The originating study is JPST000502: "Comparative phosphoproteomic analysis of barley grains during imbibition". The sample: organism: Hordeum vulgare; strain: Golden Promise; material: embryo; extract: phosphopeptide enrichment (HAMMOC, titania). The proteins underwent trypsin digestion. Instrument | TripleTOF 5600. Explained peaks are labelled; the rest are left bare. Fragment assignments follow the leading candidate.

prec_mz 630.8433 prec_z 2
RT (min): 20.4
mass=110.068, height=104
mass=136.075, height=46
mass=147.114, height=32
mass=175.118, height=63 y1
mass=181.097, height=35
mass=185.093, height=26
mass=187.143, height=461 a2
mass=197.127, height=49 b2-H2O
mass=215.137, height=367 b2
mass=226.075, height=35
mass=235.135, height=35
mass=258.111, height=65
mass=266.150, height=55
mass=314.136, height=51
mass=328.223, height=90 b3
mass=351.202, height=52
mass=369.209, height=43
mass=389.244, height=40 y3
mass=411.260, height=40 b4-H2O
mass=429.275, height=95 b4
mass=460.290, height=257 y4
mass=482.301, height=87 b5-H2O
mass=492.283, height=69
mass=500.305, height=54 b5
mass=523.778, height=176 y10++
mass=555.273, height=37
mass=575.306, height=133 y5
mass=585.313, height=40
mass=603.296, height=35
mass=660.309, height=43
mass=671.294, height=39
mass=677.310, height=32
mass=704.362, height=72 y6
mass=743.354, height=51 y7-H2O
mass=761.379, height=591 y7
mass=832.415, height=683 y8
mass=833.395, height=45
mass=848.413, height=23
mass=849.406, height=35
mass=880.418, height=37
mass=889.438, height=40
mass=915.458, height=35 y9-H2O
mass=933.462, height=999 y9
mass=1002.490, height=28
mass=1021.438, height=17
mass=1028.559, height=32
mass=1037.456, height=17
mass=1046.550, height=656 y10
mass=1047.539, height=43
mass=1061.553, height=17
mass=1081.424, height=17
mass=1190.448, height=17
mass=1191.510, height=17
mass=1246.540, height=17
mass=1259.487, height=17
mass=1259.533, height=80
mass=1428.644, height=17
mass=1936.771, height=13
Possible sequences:
* TIITAGEDATIR | 99%
Formula: C53H93N15O20
Error: -0.1 ppm
Measured neutral mass: 1259.672 Da